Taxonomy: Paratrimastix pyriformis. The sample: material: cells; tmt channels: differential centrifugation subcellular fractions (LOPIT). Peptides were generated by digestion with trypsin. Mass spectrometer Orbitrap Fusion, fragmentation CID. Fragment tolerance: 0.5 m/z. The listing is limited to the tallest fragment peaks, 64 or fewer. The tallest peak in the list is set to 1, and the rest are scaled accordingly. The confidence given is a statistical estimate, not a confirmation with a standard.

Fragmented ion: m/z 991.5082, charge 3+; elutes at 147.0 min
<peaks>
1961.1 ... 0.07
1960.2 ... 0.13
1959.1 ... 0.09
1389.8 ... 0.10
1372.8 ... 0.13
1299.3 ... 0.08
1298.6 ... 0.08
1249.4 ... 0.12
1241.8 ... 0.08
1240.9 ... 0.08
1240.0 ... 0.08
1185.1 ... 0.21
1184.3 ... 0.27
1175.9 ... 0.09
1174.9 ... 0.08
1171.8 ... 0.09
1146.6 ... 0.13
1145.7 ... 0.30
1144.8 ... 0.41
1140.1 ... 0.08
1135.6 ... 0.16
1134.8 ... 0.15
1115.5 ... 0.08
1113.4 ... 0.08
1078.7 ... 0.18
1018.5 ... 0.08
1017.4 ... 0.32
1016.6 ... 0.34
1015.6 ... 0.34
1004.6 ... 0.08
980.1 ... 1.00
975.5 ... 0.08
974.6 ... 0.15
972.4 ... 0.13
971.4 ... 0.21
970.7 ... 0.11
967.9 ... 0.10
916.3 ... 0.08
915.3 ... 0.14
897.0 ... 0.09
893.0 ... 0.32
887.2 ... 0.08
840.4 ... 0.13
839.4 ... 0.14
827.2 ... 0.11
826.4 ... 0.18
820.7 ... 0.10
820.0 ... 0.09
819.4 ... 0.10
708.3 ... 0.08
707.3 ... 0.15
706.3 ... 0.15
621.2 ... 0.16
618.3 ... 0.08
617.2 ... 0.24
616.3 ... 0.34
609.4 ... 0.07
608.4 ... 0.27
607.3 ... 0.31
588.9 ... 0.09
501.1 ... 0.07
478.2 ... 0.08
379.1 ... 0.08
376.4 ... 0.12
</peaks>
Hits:
  (tmt)-SGLEPLSQQASEEDQEPVLVEVFGR (prob. 90%)
Monoisotopic mass: 2971.4978 Da | Precursor error: +1.7 ppm | Intensity explained: 26% | Bond coverage: 9 of 24 | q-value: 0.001 | Source protein: TAR RNA loop binding protein (PAPYR_5422, A0ABQ8UJA2) | Protein positions: 827-851 | Organism: Paratrimastix pyriformis | Order taken from the database: S1-E4, P5-L6, S7-Q15, P17-V18, F23-R25
Peak labels:
- y3+, 379.1
- y4+, 478.2
- y5+, 607.3
- b4+, 616.3
- y6+, 706.3
- y7+, 819.4
- b6+, 826.4
- b6+ iso1, 827.2
- b15++, 915.3
- y9+, 1015.6
- y10+, 1144.8
- y10+ iso1, 1145.7
- b20-H2O++, 1174.9